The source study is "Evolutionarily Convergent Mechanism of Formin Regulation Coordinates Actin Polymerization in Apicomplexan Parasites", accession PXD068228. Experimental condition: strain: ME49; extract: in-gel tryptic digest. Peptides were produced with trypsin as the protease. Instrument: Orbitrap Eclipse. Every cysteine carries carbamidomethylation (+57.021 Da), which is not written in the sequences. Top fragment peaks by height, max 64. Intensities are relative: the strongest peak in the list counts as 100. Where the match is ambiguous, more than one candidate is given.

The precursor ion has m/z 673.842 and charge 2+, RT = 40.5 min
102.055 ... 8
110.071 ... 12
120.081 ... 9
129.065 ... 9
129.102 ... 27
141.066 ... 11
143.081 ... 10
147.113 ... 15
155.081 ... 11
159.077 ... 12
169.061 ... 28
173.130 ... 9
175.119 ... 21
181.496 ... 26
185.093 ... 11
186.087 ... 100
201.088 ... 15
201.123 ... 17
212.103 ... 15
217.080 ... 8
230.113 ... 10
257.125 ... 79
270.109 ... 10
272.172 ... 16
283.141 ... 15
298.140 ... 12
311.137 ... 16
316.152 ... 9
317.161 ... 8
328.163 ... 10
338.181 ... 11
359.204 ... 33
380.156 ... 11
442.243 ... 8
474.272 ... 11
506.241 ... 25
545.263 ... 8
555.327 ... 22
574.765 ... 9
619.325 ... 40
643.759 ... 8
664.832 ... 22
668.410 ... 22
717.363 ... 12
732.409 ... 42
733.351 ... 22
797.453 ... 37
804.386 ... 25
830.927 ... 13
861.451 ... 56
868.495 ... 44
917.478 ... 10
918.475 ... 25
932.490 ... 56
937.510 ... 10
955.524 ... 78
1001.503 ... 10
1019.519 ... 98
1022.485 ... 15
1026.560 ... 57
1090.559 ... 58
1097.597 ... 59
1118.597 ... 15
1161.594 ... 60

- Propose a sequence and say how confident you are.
  GQAASAELLM[Oxidation]SPR [0.99]

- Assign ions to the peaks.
  175.119 y1
272.172 y2
359.204 y3
506.241 y4
619.325 y5
732.409 y6
861.451 y7
932.490 y8
1019.519 y9
1090.559 y10
1161.594 y11
186.087 b2
257.125 b3
328.163 b4
442.243 y4-CH4SO
555.327 y5-CH4SO
668.410 y6-CH4SO
797.453 y7-CH4SO
868.495 y8-CH4SO
955.524 y9-CH4SO
1001.503 y9-H2O
1026.560 y10-CH4SO
1097.597 y11-CH4SO
169.061 b2-NH3
311.137 b4-NH3
664.832 p-H2O++
141.066 AS-H2O internal
143.081 AA internal
159.077 AS internal
185.093 SP internal
201.088 AE internal
212.103 AAS-H2O internal
230.113 AAS internal
102.055 immonium E